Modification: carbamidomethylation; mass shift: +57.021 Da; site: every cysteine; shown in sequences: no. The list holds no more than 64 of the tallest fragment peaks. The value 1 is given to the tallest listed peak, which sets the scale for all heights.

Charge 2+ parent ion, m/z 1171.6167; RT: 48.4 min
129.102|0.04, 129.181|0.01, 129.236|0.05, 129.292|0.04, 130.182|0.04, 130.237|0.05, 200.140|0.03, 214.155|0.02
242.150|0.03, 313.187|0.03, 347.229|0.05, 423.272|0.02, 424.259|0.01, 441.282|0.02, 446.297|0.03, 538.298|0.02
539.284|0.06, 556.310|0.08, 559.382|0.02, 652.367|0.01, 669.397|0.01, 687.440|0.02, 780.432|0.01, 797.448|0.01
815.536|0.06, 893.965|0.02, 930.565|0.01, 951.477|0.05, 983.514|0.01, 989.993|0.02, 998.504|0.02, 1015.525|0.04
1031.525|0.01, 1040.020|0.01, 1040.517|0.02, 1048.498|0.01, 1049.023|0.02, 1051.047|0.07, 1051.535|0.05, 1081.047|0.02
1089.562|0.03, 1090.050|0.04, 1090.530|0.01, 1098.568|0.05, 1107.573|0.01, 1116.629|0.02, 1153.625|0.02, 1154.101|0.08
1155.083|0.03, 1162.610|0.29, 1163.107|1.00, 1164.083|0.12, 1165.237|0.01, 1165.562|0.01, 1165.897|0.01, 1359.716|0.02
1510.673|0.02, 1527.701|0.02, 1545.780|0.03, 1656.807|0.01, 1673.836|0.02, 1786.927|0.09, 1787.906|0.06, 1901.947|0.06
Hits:
  QIAKN[+0.9840]LQGENEGEDKGAIVTVK (prob. 0.99)
Explained intensity: 80%
Precursor neutral mass: 2341.219 Da
Order not shown by the fragments: Q1-I2, G8-E9, N10-E11, G12-E13, G16-A17
Assignments:
129.102|0.04 "y1-H2O", 129.181|0.01 "unassigned", 129.236|0.05 "unassigned", 129.292|0.04 "unassigned", 130.182|0.04 "unassigned", 130.237|0.05 "unassigned", 200.140|0.03 "internal AK", 214.155|0.02 "a2"
242.150|0.03 "b2", 313.187|0.03 "b3", 347.229|0.05 "y3", 423.272|0.02 "b4-H2O", 424.259|0.01 "b4-NH3", 441.282|0.02 "b4", 446.297|0.03 "y4", 538.298|0.02 "b5-H2O"
539.284|0.06 "b5-NH3", 556.310|0.08 "b5", 559.382|0.02 "y5", 652.367|0.01 "b6-NH3", 669.397|0.01 "b6", 687.440|0.02 "y7", 780.432|0.01 "b7-NH3", 797.448|0.01 "b7"
815.536|0.06 "y8", 893.965|0.02 "y17++", 930.565|0.01 "y9", 951.477|0.05 "y18++", 983.514|0.01 "b9", 989.993|0.02 "b19-NH3++", 998.504|0.02 "b19++", 1015.525|0.04 "y19++"
1031.525|0.01 "unassigned", 1040.020|0.01 "b20-H2O++", 1040.517|0.02 "b20-NH3++", 1048.498|0.01 "unassigned", 1049.023|0.02 "b20++", 1051.047|0.07 "y20++", 1051.535|0.05 "unassigned", 1081.047|0.02 "unassigned"
1089.562|0.03 "b21-H2O++", 1090.050|0.04 "b21-NH3++", 1090.530|0.01 "unassigned", 1098.568|0.05 "b21++", 1107.573|0.01 "unassigned", 1116.629|0.02 "y11", 1153.625|0.02 "unassigned", 1154.101|0.08 "unassigned"
1155.083|0.03 "unassigned", 1162.610|0.29 "prec-H2O++", 1163.107|1.00 "prec-NH3++", 1164.083|0.12 "unassigned", 1165.237|0.01 "unassigned", 1165.562|0.01 "unassigned", 1165.897|0.01 "unassigned", 1359.716|0.02 "y13"
1510.673|0.02 "b14-NH3", 1527.701|0.02 "b14", 1545.780|0.03 "y15", 1656.807|0.01 "y16-NH3", 1673.836|0.02 "y16", 1786.927|0.09 "y17", 1787.906|0.06 "unassigned", 1901.947|0.06 "y18"

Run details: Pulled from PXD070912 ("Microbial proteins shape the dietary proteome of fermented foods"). Enzymatic digestion was performed using trypsin. MS/MS on Orbitrap Exploris 480, fragmentation by HCD.